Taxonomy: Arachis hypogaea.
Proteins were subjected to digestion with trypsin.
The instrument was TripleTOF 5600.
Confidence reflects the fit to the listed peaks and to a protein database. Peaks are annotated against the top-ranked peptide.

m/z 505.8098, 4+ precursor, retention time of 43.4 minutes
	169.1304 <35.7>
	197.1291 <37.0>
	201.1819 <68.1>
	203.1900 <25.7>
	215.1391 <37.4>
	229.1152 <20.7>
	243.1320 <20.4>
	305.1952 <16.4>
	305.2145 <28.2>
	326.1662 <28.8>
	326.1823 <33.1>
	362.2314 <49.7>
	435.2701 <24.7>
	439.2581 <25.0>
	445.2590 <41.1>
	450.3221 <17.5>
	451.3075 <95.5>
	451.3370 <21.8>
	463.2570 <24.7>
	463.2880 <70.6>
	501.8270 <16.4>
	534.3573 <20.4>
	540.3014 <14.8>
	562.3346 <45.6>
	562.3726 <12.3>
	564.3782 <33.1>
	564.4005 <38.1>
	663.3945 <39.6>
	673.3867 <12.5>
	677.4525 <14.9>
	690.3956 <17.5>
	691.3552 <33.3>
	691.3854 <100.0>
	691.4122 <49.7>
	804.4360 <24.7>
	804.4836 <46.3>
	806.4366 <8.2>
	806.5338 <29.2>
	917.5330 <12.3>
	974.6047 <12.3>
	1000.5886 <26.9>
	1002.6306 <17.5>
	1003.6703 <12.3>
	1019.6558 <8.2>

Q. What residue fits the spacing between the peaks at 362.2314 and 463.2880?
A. Peak-to-peak difference 101.0566; matches threonine (T), residue mass 101.0477.

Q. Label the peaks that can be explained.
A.
564.4005	y2 +IK(itraq8)
806.5338	y4 +EL
1002.6306	y6 +PV
501.8270	y6²⁺
362.2314	b1 +(itraq8)-G
463.2880	b2 +T
691.3854	b4 +VE
804.4836	b5 +I
673.3867	b4-H2O
1000.5886	b7-H2O
534.3573	a3
663.3945	a4

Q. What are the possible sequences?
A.
1. (itraq8)-GTVEIITPVELIK(itraq8), probability 0.99

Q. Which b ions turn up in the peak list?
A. b1, b2, b4 and b5.

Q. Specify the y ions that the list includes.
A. y2, y4 and y6.